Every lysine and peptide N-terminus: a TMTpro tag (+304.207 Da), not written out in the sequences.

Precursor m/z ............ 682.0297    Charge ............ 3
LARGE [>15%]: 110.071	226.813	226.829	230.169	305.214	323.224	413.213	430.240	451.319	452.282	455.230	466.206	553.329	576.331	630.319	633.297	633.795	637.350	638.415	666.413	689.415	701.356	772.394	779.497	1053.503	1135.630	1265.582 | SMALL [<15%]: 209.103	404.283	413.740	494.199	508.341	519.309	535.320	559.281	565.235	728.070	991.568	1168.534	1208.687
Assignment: FTIIPDSGHAAAEPGTR
Probability: 0.99
PTMs: only the fixed ones | Chemical formula: C84[13C]7H143N23[15N]2O28 | Calculated monoisotopic mass: 2043.0710 Da | Error: -1.8 ppm | Explained intensity: 77% | Bond coverage: 12 of 16 | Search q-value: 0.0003 | Protein: Proline iminopeptidase (pip, Q6MHR0) | Position in protein: 286-302 | Species: Bdellovibrio bacteriovorus | Precursor neutral mass: 2043.067 Da
Ion assignments:
ion	m/z
Imm-H	110.071
internal HA	209.103
intact tag	305.214
y4-NH3	413.213
y4	430.240
b1	452.282
y9++	455.230
internal PDSGH	494.199
b2-H2O	535.320
b2	553.329
y5	559.281
internal PDSGHA	565.235
y6	630.319
y13++	633.297
y13++ isotope	633.795
a3	638.415
b3	666.413
y7	701.356
y8	772.394
b4	779.497
b6	991.568
y11	1053.503
b8	1135.630
y12	1168.534
y13	1265.582

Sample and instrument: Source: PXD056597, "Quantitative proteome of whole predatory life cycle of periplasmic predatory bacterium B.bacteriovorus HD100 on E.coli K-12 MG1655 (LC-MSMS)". organism=Bdellovibrio bacteriovorus HD100. Sample details: strain: HD100 and K-12 MG1655; material: cell pellet; genotype: wild type; medium: Ca/HEPES buffer. The enzyme used for digestion was trypsin. Acquired on Orbitrap Fusion Lumos.